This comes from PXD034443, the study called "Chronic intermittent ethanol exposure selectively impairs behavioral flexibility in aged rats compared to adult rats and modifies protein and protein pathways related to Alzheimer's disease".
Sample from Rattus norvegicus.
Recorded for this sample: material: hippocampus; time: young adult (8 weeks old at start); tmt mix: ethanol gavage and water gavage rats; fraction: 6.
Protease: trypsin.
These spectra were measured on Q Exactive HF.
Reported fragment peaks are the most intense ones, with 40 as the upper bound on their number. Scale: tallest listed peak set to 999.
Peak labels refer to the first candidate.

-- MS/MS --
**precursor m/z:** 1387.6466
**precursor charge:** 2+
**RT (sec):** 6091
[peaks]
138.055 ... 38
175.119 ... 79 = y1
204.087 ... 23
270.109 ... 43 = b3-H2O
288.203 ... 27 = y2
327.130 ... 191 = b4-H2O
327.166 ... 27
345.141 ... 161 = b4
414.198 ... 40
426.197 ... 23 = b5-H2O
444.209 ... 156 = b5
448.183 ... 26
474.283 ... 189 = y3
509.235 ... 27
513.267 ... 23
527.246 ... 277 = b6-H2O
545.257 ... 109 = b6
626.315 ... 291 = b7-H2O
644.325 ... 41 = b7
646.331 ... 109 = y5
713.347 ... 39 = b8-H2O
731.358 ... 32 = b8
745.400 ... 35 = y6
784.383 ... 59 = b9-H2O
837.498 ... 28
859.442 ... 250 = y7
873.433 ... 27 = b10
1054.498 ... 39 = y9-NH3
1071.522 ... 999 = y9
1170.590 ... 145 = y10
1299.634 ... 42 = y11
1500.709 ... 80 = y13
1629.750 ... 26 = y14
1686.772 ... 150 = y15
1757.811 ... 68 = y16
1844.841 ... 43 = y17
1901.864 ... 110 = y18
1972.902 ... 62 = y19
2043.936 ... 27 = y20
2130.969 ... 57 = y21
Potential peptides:
#1 [Acetyl]-ASSGVTVSAAGSAGENSEVPDNVGDWLR, probability 0.99
Elemental formula: C115H180N34O46 | Precursor mass error: -0.2 ppm | Bond coverage: 21 of 27 | Neutral mass: 2773.279 Da | Order taken from the database: A1-G4, N16-S17, P20-D21, G24-D25